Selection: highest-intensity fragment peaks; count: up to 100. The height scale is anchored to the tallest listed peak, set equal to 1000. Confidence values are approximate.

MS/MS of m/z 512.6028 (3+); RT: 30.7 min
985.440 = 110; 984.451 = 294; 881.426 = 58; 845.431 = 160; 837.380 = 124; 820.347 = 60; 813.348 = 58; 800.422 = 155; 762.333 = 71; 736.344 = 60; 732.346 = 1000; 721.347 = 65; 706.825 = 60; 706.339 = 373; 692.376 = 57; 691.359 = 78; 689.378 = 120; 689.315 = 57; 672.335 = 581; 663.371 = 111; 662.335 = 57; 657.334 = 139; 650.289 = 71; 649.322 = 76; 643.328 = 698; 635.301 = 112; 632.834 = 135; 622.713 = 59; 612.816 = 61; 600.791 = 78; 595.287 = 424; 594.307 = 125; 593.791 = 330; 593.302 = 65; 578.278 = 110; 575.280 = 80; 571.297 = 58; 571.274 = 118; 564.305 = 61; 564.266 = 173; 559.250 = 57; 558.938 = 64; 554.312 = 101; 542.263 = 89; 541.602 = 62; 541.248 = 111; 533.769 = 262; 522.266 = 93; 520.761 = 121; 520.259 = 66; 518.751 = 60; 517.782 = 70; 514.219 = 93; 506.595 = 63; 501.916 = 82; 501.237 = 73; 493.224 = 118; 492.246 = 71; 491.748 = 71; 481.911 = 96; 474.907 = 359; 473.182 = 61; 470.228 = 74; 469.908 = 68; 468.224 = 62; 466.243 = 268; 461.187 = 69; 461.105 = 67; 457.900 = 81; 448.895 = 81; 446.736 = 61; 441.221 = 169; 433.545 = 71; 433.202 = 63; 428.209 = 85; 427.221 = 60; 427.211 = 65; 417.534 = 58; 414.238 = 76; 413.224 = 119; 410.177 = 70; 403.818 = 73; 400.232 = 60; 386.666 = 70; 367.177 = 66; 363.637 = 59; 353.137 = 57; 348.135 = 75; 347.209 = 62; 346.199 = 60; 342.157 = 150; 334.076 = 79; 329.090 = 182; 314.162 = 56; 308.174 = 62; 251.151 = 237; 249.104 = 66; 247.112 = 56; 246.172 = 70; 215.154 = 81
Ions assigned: y4 = 466.243, y5 +E = 595.287, y6 +H = 732.346, y7 +I = 845.431, y8^2 +H = 491.748, y9^2 +G = 520.259, y10^2 +F = 593.791, y11^2 +V = 643.328, y12^3 +H = 474.907, b2 +LH = 251.151, b5 +VFG = 554.312, b10^2 = 571.297, b12-H2O^2 = 672.335, p-H2O^3 = 506.595, internal GHI = 308.174, internal FGH = 342.157, y8^2 M+1 = 492.246
Sequence: LHVFGHIHEAYGR, probability 99%
Chemical formula: C71H102N22O17; Theoretical neutral mass: 1534.7793 Da; Precursor mass error: +4.7 ppm; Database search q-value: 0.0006; Observed mass: 1534.787 Da

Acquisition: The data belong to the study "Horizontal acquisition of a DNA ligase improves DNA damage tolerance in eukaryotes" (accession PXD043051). Organism: Adineta vaga. The sample: material: whole animal soluble protein extract. Digestion: trypsin. Instrument used: timsTOF Pro.